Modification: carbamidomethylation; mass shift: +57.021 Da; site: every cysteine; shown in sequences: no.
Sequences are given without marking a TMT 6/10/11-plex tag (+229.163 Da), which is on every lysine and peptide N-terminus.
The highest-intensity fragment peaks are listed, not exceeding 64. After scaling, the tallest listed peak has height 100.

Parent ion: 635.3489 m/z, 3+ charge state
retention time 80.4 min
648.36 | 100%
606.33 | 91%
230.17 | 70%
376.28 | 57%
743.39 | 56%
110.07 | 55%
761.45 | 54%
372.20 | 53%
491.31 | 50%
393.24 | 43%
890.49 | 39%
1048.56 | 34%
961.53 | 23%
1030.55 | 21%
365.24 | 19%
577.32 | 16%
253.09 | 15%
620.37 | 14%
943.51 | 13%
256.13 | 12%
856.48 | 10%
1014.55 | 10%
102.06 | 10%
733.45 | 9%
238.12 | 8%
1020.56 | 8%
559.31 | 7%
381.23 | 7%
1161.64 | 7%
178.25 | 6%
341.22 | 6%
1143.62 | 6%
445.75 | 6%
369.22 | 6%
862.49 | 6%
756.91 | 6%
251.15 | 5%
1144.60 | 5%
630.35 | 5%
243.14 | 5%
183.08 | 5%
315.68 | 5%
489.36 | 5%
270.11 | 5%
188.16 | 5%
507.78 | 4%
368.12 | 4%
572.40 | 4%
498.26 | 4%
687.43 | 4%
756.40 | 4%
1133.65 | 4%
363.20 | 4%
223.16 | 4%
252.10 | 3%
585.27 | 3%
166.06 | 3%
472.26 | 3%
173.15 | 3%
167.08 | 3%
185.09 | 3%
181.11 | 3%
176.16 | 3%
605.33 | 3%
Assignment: YPSAIEASLHDDK
Est. probability: 0.99
Calculated monoisotopic mass: 1903.0093 Da
Precursor error: +8.2 ppm
Matched intensity: 91%
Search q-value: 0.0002
Protein: Oligopeptidase F (Dhaf_3050, B8G012)
Order not fixed by the main ion series: P2-S3
Annotation:
102.06 → immonium E
110.07 → immonium H
167.08 → int. PS-H2O
185.09 → int. PS
223.16 → int. LH-CO
230.17 → tag ion
238.12 → int. PSA-H2O
243.14 → int. IE
251.15 → int. LH
253.09 → int. HD
256.13 → int. PSA
363.20 → y4-H2O^2+
365.24 → a1
368.12 → int. HDD
369.22 → int. PSAI
372.20 → y4^2+
376.28 → y1
393.24 → b1
472.26 → y6^2+
491.31 → y2
498.26 → int. PSAIE
507.78 → y7^2+
559.31 → b3-H2O
577.32 → b3
606.33 → y3
620.37 → a4
630.35 → b4-H2O
648.36 → b4
733.45 → a5
743.39 → y4
756.40 → y12^2+
756.91 → y12^2+ 13C
761.45 → b5
856.48 → y5
862.49 → a6
890.49 → b6
943.51 → y6
961.53 → b7
1014.55 → y7
1020.56 → a8
1030.55 → b8-H2O
1048.56 → b8
1133.65 → a9
1161.64 → b9

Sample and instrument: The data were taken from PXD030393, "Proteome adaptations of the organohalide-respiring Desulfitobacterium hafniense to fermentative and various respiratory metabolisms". Sample: Desulfitobacterium hafniense DCB-2. Experimental condition: strain: DCB-2; material: cells; extract: OFF-Gel peptide fraction; fraction: 02. The protein sample was treated with trypsin for digestion. Mass spectrometer Orbitrap Fusion Lumos, fragmentation HCD.